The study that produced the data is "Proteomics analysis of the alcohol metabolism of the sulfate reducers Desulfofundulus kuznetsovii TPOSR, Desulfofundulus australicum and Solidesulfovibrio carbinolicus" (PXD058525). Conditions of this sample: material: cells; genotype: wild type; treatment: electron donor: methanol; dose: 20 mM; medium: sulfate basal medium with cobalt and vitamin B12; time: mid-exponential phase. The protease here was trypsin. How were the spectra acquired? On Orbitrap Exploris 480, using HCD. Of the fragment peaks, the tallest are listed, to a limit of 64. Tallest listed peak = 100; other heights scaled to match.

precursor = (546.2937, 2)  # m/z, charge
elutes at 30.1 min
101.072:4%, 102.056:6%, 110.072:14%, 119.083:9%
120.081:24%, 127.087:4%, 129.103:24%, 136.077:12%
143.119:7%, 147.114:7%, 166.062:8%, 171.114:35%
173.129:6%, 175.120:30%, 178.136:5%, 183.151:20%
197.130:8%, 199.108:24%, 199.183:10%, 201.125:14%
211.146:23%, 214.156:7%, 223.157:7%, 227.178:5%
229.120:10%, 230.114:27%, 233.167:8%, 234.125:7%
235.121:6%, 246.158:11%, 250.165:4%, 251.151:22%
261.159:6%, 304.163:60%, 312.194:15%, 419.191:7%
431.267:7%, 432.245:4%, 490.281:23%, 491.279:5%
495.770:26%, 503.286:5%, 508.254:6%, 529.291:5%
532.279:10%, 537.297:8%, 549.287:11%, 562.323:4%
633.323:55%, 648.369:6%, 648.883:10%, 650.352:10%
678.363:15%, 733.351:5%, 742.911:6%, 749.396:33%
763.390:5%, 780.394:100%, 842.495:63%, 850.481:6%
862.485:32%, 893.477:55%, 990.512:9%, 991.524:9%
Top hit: TPLFTLDER
Confidence: 99%
Other possibilities: n/a
Modifications: none
Elemental formula: C49H78N12O16
Error: +6.4 ppm
Share of listed intensity explained: 50%
Backbone bonds with an ion: 8 of 8
Measured neutral mass: 1090.573 Da
Order taken from the database: none
Marked peaks: y6 at 780.394 | y2 at 304.163 | y5 at 633.323 | y7 at 893.477 | a2 at 171.114 | y1 at 175.120 | y8++ at 495.770 | b2 at 199.108 | imm. F at 120.081 | int(PL) at 211.146 | int(PL-CO) at 183.151 | b3 at 312.194 | int(LD-CO) at 201.125 | y4 at 532.279 | int(LD) at 229.120 | y3 at 419.191 | imm. E at 102.056
Likely interfering peptide: TQLAGIFDAR (2+, m/z 546.30): b2 at 230.114 | y2 at 246.158 | y4 at 508.254 | y6 at 678.363 | y7 at 749.396 | y8 at 862.485